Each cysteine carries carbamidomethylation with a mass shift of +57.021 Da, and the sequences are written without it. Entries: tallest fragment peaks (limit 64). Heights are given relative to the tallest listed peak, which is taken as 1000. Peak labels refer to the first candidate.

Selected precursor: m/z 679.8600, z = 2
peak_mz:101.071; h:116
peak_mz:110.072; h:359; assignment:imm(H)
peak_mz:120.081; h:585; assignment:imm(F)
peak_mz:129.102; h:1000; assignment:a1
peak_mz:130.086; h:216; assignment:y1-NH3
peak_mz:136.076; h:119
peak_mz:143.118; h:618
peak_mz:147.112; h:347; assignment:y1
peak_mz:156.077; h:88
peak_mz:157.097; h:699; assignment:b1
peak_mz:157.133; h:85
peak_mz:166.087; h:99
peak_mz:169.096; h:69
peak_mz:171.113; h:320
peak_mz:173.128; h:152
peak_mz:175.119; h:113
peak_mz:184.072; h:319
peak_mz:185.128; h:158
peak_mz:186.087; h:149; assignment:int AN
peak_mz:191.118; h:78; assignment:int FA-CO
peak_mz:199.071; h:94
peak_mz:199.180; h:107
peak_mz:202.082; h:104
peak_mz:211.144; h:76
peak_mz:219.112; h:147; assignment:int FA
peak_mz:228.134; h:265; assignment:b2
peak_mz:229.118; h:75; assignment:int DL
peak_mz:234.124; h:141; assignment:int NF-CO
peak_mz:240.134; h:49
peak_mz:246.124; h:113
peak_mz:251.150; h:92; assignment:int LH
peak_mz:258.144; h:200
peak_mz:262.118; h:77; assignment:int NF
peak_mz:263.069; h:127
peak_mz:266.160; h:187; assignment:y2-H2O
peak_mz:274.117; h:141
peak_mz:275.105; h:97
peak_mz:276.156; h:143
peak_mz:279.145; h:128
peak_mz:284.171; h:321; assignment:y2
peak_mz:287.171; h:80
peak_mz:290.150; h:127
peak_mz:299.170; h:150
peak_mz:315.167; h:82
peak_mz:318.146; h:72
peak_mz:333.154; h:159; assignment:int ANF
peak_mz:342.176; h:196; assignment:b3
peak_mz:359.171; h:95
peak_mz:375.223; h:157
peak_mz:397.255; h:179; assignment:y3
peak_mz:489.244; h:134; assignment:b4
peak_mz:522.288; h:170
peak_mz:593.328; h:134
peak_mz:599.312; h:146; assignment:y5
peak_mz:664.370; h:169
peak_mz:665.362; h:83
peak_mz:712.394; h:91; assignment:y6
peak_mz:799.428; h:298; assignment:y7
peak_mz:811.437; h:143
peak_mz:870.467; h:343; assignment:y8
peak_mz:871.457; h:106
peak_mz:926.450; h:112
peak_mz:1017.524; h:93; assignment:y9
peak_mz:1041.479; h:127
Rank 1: (carb)-LANFASLSDLHK [0.99]
Mods: carbamylation on the N-terminus | Chemical formula: C60H95N17O19 | Matched intensity: 54% | Bonds covered: 10 of 11 | Organism: Homo sapiens | Neutral mass: 1357.705 Da | Stretches of unproven order: S8-D9

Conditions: Organism(s): Homo sapiens. The enzyme used for digestion was trypsin. MS2 fragmentation method: HCD.